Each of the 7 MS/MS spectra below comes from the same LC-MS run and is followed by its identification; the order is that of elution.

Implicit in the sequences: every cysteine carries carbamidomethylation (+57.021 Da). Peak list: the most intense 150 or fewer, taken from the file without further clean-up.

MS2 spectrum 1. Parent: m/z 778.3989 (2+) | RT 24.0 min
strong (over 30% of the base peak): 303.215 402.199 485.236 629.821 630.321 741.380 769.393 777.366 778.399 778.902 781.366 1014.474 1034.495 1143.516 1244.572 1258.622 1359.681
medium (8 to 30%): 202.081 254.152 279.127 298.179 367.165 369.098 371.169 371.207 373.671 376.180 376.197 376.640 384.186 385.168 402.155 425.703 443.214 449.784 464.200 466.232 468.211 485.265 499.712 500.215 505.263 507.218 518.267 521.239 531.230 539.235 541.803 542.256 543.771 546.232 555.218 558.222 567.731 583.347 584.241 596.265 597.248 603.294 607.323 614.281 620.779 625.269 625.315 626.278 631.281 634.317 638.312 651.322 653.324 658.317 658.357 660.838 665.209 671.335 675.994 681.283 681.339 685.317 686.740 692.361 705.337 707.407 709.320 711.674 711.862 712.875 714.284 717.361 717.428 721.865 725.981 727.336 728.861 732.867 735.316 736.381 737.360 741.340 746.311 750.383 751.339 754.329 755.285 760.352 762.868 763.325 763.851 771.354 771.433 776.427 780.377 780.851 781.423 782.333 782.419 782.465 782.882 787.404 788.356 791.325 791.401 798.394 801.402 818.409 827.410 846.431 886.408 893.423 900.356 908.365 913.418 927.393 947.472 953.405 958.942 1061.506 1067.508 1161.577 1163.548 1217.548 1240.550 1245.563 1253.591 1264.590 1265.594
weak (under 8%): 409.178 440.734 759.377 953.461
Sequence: VPTPVDTEVEADKR - high
Explained intensity: 22%
Bond coverage: 8 of 13
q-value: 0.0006
Matched peaks:
prec^2 M+1	778.902
prec^2	778.399
y(11)	1258.622
y(11)^2 M+1	630.321
y(11)^2	629.821
y(12)	1359.681
y(2)	303.215
prec-H2O^2	769.393
y(13)^2	728.861
y(8)	947.472
b(12)	1253.591
y(12)-H2O^2	671.335
y(10)	1161.577
b(7)-H2O	692.361
b(10)	1067.508
b(3)	298.179
y(7)	846.431

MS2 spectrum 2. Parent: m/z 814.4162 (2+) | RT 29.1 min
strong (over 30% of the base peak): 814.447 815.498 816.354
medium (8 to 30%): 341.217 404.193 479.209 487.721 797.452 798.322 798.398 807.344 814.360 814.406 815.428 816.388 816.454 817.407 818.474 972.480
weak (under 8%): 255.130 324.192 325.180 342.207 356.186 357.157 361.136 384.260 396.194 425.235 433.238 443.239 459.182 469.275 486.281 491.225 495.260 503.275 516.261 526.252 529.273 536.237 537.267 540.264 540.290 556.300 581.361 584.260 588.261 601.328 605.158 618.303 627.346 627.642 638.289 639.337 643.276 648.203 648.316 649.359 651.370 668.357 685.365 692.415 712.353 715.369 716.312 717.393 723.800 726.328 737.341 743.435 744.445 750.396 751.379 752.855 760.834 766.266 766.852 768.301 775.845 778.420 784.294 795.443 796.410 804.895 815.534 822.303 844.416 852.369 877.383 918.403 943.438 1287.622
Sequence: QVLSDLQENPSAAQK - fairly high
Explained intensity: 8%
Bond coverage: 6 of 14
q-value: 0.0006
Matched peaks:
b(3)	341.217
y(9)	972.480
y(12)	1287.622
b(6)-NH3	639.337
y(6)	601.328
y(8)	844.416
y(14)^2	750.396
y(7)	715.369
b(3)-NH3	324.192
b(5)-NH3	526.252

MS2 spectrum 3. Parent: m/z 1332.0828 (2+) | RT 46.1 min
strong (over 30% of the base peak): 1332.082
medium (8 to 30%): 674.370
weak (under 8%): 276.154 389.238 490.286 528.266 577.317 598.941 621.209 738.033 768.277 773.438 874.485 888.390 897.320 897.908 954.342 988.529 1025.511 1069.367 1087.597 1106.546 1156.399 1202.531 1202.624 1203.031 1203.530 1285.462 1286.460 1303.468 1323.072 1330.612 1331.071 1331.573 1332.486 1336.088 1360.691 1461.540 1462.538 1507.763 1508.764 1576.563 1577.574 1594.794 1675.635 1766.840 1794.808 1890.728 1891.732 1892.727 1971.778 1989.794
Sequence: VCNSCFEGDSFGTDVNTVPSTIEK - high
Explained intensity: 95%
Bond coverage: 18 of 23
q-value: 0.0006
Matched peaks:
prec^2	1332.082
y(6)	674.370
b(18)	1989.794
prec-H2O^2	1323.072
b(18)-H2O	1971.778
y(9)	988.529
y(13)	1360.691
b(9)	1069.367
y(7)	773.438
b(11)	1303.468
y(15)	1594.794
b(7)	897.320
b(15)	1675.635
y(17)	1766.840
y(11)	1202.624
y(10)	1087.597
y(8)	874.485
b(10)	1156.399
y(3)	389.238
y(2)	276.154
b(14)	1576.563
y(14)	1507.763
internal-PSTIE	528.266
b(6)	768.277
y(5)	577.317
b(17)	1890.728
y(22)^2 M+1	1203.031
b(13)	1461.540
b(14) M+1	1577.574
b(5)	621.209
b(17) M+1	1891.732
y(14) M+1	1508.764
y(4)	490.286
b(17) M+2	1892.727
b(11)-H2O M+1	1286.460
b(11)-H2O	1285.462
b(13) M+1	1462.538
y(22)^2 M+2	1203.530
y(22)^2	1202.531
b(8)	954.342

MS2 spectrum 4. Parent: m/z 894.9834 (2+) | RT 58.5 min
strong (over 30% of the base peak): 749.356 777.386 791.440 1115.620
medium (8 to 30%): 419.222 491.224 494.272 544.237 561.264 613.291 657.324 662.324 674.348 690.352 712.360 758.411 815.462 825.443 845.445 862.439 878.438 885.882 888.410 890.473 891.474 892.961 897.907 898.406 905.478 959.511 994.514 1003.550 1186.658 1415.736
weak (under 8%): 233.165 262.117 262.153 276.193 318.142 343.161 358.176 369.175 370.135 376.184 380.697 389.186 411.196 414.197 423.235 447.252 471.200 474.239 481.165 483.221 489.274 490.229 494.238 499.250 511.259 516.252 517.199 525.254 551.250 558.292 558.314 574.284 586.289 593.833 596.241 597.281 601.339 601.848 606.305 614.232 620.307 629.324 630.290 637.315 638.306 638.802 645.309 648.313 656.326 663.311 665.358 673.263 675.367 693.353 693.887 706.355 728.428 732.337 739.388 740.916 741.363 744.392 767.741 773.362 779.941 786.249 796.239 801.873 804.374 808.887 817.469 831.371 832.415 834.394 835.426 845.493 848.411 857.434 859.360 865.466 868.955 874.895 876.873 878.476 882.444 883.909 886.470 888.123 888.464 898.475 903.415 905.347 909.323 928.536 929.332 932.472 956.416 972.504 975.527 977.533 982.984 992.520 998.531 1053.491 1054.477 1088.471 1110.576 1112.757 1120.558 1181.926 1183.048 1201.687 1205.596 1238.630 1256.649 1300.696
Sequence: LFIDNAPLNPSIATFR - high
Explained intensity: 25%
Bond coverage: 8 of 15
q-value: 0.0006
Matched peaks:
y(10)	1115.620
y(7)	791.440
b(6)-NH3	657.324
y(11)	1186.658
b(6)	674.348
y(4)	494.272
y(13)	1415.736
y(8)	905.478
b(5)-NH3	586.289
b(4)	489.274
internal-FID	376.184
internal-IDNA	414.197
b(9)	998.531
y(3)	423.235
y(12)	1300.696
prec-NH3^2	886.470
internal-FIDN	490.229
y(8)-NH3	888.464
y(10)^2	558.314
internal-IDN	343.161
y(11)^2	593.833
a(2)	233.165

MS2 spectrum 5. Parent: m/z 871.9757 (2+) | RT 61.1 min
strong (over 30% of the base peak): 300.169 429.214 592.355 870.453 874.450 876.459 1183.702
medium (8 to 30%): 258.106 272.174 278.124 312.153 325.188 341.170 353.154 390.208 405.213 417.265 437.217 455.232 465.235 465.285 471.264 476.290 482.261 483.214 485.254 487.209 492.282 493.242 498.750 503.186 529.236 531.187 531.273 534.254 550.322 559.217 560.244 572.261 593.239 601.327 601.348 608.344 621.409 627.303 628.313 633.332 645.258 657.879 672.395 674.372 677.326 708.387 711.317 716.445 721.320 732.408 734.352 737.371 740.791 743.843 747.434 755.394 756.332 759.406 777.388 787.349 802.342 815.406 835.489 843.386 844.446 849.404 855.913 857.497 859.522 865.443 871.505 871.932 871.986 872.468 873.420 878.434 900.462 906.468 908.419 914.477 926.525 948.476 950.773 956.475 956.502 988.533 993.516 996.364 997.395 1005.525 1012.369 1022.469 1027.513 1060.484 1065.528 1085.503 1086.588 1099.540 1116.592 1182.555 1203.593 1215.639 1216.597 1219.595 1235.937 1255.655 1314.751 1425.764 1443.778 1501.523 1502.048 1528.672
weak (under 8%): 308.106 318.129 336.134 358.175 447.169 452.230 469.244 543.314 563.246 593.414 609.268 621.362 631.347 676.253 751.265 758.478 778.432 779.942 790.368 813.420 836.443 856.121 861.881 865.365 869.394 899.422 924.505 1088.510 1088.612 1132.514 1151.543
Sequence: LWEMPQVTNTIAVLK - fairly high
Explained intensity: 21%
Bond coverage: 6 of 14
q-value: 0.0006
Matched peaks:
y(11)	1183.702
b(3)	429.214
b(2)	300.169
y(11)^2	592.355
y(13)	1443.778
y(12)	1314.751
y(12)^2	657.879
b(9)	1099.540
y(8)	859.522
internal-PQV	325.188
b(10)-H2O	1182.555
b(4)	560.244
a(2)	272.174
y(13)-H2O	1425.764
internal-WEM	447.169
y(7)	758.478

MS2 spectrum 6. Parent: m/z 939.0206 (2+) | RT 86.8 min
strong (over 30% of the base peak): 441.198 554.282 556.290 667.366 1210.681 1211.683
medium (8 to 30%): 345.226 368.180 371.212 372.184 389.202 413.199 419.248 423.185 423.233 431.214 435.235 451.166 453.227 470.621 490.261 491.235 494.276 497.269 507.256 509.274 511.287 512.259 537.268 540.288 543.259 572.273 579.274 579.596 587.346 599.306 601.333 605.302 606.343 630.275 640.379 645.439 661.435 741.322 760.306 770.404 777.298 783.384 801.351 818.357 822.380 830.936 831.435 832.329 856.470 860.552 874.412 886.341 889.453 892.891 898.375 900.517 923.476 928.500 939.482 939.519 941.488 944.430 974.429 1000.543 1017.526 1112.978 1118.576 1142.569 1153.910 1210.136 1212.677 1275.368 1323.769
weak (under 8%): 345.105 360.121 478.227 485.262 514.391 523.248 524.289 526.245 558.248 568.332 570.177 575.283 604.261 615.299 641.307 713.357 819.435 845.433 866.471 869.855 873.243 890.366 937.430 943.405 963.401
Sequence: [Gln->pyro-Glu]-QSEILLPLADELNIIGR - fairly high
Explained intensity: 31%
Bond coverage: 5 of 16
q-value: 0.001
Species: Arabidopsis thaliana
Matched peaks:
b(5)	554.282
b(4)	441.198
y(11) M+1	1211.683
y(11)	1210.681
b(6)	667.366
y(11) M+2	1212.677
y(3)	345.226
y(12)	1323.769
b(4)-H2O	423.185
y(9)	1000.543

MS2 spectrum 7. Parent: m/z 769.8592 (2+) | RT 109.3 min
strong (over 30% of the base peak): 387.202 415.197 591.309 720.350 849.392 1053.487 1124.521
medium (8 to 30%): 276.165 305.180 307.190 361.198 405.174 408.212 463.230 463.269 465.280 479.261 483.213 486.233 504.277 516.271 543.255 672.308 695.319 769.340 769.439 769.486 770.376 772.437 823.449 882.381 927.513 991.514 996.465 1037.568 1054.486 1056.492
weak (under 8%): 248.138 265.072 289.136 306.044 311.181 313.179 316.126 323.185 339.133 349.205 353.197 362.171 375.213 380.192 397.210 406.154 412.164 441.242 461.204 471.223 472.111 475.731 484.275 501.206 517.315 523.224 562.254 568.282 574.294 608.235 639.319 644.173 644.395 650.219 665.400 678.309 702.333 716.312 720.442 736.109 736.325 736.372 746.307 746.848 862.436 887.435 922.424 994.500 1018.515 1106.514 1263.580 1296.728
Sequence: [Gln->pyro-Glu]-QFGVAGFEESVETR - high
Explained intensity: 52%
Bond coverage: 9 of 13
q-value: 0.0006
Matched peaks:
y(10)	1124.521
y(3)-H2O	387.202
b(4)	415.197
y(7)	849.392
y(9)	1053.487
y(5)	591.309
y(6)	720.350
y(9) M+1	1054.486
y(8)	996.465
b(5)	486.233
b(6)	543.255
y(2)	276.165
internal-AGFE	405.174
b(7)-H2O	672.308
y(4)	504.277
y(10)-H2O	1106.514
y(12)-NH3	1263.580
b(3)	316.126
y(6)-H2O	702.333

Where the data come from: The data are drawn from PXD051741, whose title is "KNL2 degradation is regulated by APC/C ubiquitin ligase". Species sampled: Arabidopsis thaliana. Sample conditions: extract: IgG bead affinity purification, in-gel tryptic digest. Cleaved with trypsin. The mass spectrometer was maXis.